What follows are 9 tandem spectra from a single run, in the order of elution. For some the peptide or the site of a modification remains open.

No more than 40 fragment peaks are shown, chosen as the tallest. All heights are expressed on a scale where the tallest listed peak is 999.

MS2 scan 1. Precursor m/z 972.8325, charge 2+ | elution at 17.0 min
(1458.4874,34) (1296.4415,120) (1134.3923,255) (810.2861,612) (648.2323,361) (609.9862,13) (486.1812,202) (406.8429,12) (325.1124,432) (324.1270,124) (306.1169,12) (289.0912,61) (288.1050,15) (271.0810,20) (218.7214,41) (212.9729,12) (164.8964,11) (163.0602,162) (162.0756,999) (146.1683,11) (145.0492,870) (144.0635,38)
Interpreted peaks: no assignments
Possible identities: not identified
Neutral mass: 1943.650 Da

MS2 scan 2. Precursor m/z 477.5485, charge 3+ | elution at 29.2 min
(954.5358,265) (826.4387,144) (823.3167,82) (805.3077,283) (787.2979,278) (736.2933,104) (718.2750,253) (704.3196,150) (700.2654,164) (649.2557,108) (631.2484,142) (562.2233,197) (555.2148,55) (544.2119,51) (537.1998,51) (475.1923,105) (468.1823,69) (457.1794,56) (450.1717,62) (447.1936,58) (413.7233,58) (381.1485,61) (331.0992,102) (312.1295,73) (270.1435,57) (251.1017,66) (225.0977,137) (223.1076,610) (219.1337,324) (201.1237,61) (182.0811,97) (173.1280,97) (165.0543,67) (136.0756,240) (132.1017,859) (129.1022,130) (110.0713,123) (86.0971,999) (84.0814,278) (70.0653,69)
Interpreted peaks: no assignments
Possible identities: unidentified
Neutral mass: 1429.624 Da

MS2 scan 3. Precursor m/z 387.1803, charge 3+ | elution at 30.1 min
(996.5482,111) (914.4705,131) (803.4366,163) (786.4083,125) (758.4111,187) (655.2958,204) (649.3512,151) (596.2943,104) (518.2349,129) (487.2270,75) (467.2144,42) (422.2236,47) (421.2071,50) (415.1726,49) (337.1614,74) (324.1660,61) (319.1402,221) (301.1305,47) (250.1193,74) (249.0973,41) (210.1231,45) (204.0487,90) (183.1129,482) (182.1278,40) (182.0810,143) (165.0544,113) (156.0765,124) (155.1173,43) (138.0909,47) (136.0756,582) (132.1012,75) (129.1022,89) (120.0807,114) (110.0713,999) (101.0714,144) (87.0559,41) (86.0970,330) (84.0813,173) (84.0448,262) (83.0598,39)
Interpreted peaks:
182.0810 y1 +Y
319.1402 y2 +H
518.2349 y4 +AQ
655.2958 y5 +H
301.1305 y2-H2O
210.1231 b2-H2O
324.1660 b3-H2O
487.2270 b4-H2O
101.0714 a1
337.1614 internal-HAQ
415.1726 internal-NYH
84.0448 Q-NH3 immonium
87.0559 N immonium
110.0713 H immonium
136.0756 Y immonium
Possible identities:
1) QVNYHAQHY: probable, 95%
Mods: none
Chemical formula: C52H70N16O15
Calculated mass: 1158.5207 Da
Bond coverage: 4 of 8
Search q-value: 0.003
Taxon: Homo sapiens
Neutral mass: 1158.519 Da
Order taken from the database: Q1-Y4, A6-Q7

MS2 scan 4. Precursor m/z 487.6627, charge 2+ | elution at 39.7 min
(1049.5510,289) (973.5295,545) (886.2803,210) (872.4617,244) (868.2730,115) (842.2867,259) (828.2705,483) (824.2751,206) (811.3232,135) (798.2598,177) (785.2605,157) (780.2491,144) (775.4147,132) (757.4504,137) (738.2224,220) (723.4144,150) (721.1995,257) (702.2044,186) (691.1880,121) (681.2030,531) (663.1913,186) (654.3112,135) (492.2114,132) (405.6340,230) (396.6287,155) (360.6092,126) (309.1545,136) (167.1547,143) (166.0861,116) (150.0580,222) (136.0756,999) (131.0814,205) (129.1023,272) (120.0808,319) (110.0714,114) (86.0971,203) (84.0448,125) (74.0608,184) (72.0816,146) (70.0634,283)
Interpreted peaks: no assignments
Possible identities: no peptide assigned
Neutral mass: 973.311 Da

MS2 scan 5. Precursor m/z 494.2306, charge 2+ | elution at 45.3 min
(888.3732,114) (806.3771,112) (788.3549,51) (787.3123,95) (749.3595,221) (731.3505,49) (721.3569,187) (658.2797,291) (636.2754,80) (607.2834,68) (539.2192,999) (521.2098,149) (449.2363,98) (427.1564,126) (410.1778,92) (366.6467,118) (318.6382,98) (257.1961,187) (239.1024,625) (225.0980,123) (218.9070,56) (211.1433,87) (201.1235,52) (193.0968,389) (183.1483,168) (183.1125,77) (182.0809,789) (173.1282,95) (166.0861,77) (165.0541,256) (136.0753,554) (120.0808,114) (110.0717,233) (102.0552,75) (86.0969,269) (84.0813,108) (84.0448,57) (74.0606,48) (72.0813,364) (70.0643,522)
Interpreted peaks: no assignments
Possible identities: unassigned
Neutral mass: 986.447 Da

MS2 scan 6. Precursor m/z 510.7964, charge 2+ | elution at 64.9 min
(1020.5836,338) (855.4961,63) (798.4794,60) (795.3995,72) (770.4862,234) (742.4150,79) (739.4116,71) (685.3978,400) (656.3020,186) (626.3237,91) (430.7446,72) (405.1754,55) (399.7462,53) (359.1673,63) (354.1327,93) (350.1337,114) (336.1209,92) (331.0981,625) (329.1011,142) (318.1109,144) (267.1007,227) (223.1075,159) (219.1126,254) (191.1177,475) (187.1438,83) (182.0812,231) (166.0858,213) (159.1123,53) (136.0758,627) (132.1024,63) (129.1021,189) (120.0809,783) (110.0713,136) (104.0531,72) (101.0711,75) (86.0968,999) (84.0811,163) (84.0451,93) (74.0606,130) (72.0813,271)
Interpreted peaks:
166.0858 y1 +F
223.1075 y2 +G
685.3978 b6
798.4794 b7 +L
399.7462 b7^2
855.4961 b8 +G
770.4862 a7
1020.5836 parent
74.0606 T immonium
84.0811 K-NH3 immonium
86.0968 L/I immonium
120.0809 F immonium
Possible identities:
1) RAKITDLGF: uncertain, 60%
Neutral mass: 1019.578 Da

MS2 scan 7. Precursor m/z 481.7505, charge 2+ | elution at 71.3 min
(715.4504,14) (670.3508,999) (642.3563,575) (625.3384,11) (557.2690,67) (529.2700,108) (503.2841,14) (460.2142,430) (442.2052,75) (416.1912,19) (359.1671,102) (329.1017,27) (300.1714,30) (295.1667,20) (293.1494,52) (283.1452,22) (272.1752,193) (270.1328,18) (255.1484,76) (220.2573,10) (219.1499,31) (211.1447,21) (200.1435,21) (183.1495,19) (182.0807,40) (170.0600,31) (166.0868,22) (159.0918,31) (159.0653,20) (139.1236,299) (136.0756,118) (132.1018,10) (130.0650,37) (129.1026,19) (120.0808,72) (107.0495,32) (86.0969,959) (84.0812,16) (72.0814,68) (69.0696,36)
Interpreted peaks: no assignments
Possible identities: none found
Neutral mass: 961.486 Da

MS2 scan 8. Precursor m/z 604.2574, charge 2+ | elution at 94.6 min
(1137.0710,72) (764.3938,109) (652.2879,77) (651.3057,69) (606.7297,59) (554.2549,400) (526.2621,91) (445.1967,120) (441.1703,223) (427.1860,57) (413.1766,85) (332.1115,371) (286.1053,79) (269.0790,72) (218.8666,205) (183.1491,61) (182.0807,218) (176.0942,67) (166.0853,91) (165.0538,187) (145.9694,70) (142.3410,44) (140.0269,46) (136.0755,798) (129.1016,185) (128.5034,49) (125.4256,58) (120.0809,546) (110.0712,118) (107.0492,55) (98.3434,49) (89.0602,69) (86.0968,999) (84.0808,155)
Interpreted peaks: no assignments
Possible identities: no reliable match
Neutral mass: 1206.500 Da

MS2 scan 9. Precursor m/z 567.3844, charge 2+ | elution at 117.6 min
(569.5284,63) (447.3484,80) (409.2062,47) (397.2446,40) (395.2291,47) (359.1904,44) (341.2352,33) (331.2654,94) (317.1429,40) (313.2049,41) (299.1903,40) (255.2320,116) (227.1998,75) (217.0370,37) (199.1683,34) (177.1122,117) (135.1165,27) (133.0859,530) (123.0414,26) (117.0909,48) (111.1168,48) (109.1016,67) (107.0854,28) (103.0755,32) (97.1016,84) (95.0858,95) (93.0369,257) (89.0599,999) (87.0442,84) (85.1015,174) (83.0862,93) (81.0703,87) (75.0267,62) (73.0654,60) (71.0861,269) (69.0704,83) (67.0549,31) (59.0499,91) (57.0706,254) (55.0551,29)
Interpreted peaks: no assignments
Possible identities: none found
Neutral mass: 1132.754 Da

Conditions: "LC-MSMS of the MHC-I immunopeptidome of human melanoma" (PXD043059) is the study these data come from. The sample was taken from Homo sapiens. The sample: extract: MHC class I immunoprecipitated peptides. Take into account that no protease digestion was applied to these peptides. Data acquired on orbitrap.